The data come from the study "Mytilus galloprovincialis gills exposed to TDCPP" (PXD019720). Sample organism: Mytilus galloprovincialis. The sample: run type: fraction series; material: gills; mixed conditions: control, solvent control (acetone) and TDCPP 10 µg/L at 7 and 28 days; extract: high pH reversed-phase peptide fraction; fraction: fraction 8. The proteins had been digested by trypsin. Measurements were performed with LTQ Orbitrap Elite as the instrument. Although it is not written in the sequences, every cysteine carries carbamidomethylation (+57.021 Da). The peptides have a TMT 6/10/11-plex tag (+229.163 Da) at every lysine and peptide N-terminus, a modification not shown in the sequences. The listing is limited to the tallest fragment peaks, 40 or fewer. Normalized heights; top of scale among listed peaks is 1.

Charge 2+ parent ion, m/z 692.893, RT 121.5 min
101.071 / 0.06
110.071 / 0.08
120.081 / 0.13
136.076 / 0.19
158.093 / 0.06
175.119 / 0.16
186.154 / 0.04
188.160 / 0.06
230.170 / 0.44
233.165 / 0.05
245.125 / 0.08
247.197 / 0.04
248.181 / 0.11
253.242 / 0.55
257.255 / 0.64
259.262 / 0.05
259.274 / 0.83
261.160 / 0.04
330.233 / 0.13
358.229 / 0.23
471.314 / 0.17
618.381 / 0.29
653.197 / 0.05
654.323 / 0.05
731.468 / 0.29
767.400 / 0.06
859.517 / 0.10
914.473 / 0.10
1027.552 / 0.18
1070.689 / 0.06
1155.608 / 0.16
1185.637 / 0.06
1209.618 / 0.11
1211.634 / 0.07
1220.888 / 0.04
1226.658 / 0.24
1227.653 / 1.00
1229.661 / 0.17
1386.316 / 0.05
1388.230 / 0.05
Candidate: QLFLQTYSR
Confidence: 0.99
Runners-up: nothing close
Cleavages seen: 6 of 8
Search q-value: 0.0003
Organism: Mytilus galloprovincialis
Neutral mass: 1383.771 Da
Order taken from the database: T6-S8
Interpreted peaks: Q immonium 101.071, F immonium 120.081, Y immonium 136.076, y1-NH3 158.093, y1 175.119, intact tag 230.170, y2-NH3 245.125, a1 330.233, b1 358.229, b2 471.314, b3 618.381, y5 654.323, b4 731.468, y6 767.400, b5 859.517, y7 914.473, y8 1027.552